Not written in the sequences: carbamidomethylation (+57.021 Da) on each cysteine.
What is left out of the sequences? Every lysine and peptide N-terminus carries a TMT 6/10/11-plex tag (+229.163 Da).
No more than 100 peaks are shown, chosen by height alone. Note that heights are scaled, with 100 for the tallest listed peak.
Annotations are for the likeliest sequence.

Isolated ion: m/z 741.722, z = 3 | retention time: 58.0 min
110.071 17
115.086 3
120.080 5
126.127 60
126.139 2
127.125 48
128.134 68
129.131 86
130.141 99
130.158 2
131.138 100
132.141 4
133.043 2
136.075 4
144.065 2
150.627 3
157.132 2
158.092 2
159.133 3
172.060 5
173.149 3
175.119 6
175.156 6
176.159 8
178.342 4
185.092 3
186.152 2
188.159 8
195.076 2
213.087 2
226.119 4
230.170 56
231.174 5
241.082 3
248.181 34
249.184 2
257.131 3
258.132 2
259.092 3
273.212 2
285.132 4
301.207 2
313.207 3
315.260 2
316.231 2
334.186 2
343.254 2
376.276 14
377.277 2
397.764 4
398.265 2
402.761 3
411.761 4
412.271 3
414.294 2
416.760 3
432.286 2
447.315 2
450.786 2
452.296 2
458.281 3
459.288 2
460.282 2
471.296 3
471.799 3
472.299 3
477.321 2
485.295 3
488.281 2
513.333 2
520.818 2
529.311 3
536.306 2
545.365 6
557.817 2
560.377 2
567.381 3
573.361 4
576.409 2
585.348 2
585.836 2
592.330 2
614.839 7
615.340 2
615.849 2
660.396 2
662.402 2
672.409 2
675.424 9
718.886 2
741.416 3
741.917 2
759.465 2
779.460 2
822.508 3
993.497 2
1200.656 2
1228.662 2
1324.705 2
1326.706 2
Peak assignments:
* 131.138 = reporter
* 130.141 = reporter
* 129.131 = reporter
* 128.134 = reporter
* 126.127 = reporter
* 230.170 = cleaved tag
* 127.125 = reporter
* 110.071 = imm H
* 614.839 = b9(2+)
* 120.080 = imm F
* 231.174 = cleaved tag M+1
* 132.141 = reporter M+1
* 567.381 = b3-NH3
* 529.311 = b7(2+)
* 615.340 = b9(2+) M+1
* 557.817 = b8(2+)
* 1228.662 = b9
* 133.043 = imm C(cam)
* 718.886 = b11-NH3(2+)
Best candidate: RVVIACEGNPQVPVHFDG
Confidence in the match: very likely, 90%
Mods: only the fixed ones
Theoretical neutral mass: 2222.1469 Da
Matched intensity: 68%
Backbone bonds with an ion: 3 of 17
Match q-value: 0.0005
Protein match: Ribonuclease 4 (RNASE4, P34096)
Precursor neutral mass: 2222.144 Da
Stretches of unproven order: R1-E7, P10-G18

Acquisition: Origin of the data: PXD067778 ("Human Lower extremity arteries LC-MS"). Source organism: Homo sapiens. Experimental condition: material: lower extremity artery. Enzymatic digestion was performed using trypsin. Instrument = TripleTOF 5600; fragmentation = HCD.